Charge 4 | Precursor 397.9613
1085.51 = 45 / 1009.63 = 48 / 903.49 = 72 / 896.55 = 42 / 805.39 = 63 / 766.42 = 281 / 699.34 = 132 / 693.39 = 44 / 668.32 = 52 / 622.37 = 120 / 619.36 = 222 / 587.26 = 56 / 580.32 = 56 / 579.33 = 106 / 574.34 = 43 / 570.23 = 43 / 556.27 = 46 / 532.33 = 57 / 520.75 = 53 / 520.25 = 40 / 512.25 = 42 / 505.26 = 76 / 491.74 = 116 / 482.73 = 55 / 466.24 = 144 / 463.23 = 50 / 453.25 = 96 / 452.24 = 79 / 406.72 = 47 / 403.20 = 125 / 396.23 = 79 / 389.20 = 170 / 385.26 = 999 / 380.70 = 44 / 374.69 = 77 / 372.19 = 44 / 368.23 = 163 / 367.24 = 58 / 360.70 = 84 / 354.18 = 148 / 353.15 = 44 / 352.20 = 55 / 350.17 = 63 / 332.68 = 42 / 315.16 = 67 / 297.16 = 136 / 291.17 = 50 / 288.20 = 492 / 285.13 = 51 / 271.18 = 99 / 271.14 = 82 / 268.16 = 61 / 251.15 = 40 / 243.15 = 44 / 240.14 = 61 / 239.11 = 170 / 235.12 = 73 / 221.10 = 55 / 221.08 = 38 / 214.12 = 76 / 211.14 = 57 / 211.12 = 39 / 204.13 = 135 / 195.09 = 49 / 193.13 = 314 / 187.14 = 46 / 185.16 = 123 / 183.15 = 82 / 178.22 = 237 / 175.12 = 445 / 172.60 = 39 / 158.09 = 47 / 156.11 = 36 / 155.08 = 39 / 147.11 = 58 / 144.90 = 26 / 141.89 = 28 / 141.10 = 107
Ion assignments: y3 (385.26), y2 (288.20), y1 (175.12), y3²⁺ (193.13), y6 (766.42), y5 (619.36), internal TH (239.11), y3-NH3 (368.23), b2-H2O (354.18), internal VNT-H2O (297.16), b11-NH3²⁺ (699.34), b6-H2O²⁺ (403.20), y2-NH3 (271.18), b3-H2O (453.25), internal PL-CO (183.15), y7²⁺ (452.24), internal VN (214.12), y7 (903.49), internal VNT (315.16), b6-H2O (805.39), y3-H2O (367.24), y4 (532.33), internal PL (211.14), internal TH-H2O (221.10), b8-H2O²⁺ iso1 (520.75), internal HF (285.13), y1-NH3 (158.09), internal NTH (353.15), b2 (372.19), b8-H2O²⁺ (520.25), internal TH-CO (211.12)
Candidate sequences:
- EK[+114.0429]VNTHFSFPLR (confidence 0.99)
Modified residues: a diglycine remnant of ubiquitin on K2
Elemental formula: C72H109N21O20
Mass error: +0.2 ppm
Share of listed intensity explained: 60%
Cleavages seen: 8 of 11
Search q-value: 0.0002
Protein: Ubiquitin carboxyl-terminal hydrolase 34 (USP34, Q70CQ2)
Position in protein: 2101-2112
Precursor neutral mass: 1587.816 Da
Residues the ladder does not order: E1-K2, V3-T5

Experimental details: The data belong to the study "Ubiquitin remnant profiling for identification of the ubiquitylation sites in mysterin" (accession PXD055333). Species sampled: Homo sapiens. Conditions of this sample: strain: HEK293T; material: cells; genotype: mysterin wild type overexpression; extract: K-ε-GG ubiquitin remnant peptide enrichment. Proteolytic enzyme: trypsin. Fragmentation by HCD; spectra measured on Orbitrap Fusion Lumos.